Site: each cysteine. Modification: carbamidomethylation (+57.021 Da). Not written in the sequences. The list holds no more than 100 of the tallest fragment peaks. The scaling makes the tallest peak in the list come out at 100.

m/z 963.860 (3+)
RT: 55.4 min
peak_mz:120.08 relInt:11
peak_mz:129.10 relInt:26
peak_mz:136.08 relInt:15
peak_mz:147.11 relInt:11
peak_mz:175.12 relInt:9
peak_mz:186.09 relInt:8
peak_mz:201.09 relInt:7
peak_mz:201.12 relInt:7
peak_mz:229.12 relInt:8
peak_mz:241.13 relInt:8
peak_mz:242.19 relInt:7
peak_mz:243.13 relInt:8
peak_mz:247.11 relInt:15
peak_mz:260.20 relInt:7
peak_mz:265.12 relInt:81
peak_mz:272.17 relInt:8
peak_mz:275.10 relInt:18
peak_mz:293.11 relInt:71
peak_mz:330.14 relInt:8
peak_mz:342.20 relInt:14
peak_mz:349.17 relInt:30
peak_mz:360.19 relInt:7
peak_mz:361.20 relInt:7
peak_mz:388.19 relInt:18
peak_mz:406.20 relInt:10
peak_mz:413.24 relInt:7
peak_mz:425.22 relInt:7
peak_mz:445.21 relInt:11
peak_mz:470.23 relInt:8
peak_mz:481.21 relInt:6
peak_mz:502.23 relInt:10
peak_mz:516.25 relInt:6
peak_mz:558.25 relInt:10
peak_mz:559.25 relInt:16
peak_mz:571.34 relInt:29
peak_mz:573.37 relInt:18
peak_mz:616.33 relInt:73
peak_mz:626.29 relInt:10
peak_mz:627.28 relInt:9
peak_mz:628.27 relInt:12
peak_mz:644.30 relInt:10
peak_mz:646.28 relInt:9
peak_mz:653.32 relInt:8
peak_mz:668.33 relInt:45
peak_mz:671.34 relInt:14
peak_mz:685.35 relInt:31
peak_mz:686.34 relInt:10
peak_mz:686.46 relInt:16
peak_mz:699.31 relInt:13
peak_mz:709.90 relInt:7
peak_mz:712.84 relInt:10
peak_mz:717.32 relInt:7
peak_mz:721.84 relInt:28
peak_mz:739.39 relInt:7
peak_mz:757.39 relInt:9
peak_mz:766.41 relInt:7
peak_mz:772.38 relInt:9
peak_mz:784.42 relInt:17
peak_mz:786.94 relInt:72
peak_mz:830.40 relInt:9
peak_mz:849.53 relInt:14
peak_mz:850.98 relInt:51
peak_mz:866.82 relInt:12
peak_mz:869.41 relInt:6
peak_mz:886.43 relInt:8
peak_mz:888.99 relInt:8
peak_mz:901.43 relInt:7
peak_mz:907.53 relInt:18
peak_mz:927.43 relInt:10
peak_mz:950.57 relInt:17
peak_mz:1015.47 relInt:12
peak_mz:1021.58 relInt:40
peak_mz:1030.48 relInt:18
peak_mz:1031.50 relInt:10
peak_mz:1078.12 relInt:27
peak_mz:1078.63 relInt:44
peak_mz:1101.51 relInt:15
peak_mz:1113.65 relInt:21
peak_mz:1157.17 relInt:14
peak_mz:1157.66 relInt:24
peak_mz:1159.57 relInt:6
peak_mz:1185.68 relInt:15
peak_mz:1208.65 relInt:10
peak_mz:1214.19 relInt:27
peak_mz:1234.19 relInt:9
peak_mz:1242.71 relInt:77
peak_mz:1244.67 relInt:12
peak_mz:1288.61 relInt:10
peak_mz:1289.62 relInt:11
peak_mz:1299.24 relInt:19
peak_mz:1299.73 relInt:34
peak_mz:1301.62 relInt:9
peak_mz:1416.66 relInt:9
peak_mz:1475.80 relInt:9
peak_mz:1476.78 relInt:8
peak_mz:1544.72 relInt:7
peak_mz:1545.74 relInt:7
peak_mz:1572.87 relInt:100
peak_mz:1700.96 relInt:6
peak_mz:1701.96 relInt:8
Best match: EYLGGGSALDLLKPGPLEETYIATILR (prob. 99%)
Modifications: none; Formula: C132H213N31O41; Calculated mass: 2888.5535 Da; Intensity explained: 57%; Bond coverage: 19 of 26; From protein: Serine/threonine-protein kinase 25 (STK25, O00506); Organism: Homo sapiens; Measured neutral mass: 2888.558 Da; Order taken from the database: E1-Y2, D10-L11, P16-L17, A23-L26
Peak labels:
imm Y: 136.08
y(1): 175.12
internal LD-CO: 201.12
internal LD: 229.12
internal LK: 242.19
internal LE: 243.13
a(2): 265.12
b(2)-H2O: 275.10
b(2): 293.11
internal LDL: 342.20
b(3)-H2O: 388.19
b(3): 406.20
internal ALDL: 413.24
b(4)-H2O: 445.21
b(5)-H2O: 502.23
b(6)-H2O: 559.25
y(5): 573.37
b(7)-H2O: 646.28
y(6): 686.46
y(12)^2+: 709.90
b(8)-H2O: 717.32
y(14)^2+: 786.94
b(9)-H2O: 830.40
y(7): 849.53
y(15)^2+: 850.98
y(16)^2+: 907.53
y(8): 950.57
y(18)^2+: 1021.58
y(19)^2+: 1078.12
y(19)^2+ iso1: 1078.63
y(20)^2+: 1113.65
y(21)^2+: 1157.17
y(21)^2+ iso1: 1157.66
y(22)^2+: 1185.68
y(10): 1208.65
y(23)^2+: 1214.19
y(24)-NH3^2+: 1234.19
y(24)^2+: 1242.71
y(25)^2+: 1299.24
y(13): 1475.80
y(14): 1572.87
y(15): 1700.96
y(15) iso1: 1701.96

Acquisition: Organism: Homo sapiens. Ions fragmented via HCD.